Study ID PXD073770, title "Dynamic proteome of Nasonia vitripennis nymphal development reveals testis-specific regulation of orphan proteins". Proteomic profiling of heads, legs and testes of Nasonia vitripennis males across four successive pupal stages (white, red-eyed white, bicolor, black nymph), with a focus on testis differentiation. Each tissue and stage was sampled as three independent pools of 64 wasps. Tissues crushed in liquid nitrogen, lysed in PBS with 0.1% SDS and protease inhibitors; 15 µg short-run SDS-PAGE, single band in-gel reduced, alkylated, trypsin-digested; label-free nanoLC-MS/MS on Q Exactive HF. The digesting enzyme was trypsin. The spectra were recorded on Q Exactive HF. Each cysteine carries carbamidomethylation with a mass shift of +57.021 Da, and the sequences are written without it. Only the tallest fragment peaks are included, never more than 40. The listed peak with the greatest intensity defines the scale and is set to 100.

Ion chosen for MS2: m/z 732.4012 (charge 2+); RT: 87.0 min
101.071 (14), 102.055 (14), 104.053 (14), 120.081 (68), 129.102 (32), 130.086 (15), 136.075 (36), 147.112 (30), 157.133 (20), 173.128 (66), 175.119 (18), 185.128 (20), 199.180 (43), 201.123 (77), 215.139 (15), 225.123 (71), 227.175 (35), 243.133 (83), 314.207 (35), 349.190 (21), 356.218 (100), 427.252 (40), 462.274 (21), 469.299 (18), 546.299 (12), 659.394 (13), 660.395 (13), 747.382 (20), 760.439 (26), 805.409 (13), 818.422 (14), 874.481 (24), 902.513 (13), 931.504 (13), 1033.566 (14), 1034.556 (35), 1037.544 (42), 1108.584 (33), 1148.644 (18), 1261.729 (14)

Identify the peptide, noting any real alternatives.
(ac)-SILAYNGGAIIAMK, 0.99

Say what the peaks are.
{"a1": 102.055, "immonium M": 104.053, "y1-H2O": 129.102, "y1-NH3": 130.086, "immonium Y": 136.075, "y1": 147.112, "int. LA-CO": 157.133, "int. LA": 185.128, "int. IL-CO": 199.180, "a2": 215.139, "b2-H2O": 225.123, "int. IL": 227.175, "b2": 243.133, "y3": 349.190, "b3": 356.218, "b4": 427.252, "y4": 462.274, "y8": 760.439, "y9": 874.481, "y10": 1037.544, "y11": 1108.584}

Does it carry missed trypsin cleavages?
No site was missed.

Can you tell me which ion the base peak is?
Ion b3 is the peak at m/z 356.218: the first 3 residues (SIL), charge 1+.